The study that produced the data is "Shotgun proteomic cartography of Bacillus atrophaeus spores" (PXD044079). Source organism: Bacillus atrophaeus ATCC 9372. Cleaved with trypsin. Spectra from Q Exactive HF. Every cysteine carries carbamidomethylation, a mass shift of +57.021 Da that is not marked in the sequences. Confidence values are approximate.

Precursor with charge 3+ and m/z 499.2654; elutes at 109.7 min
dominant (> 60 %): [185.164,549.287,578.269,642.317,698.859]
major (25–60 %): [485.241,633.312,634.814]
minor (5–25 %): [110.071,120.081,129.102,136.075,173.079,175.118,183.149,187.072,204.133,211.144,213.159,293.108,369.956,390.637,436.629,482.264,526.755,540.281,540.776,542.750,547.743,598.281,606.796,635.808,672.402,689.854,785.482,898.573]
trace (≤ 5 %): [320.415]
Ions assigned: -
Peptide: no peptide assigned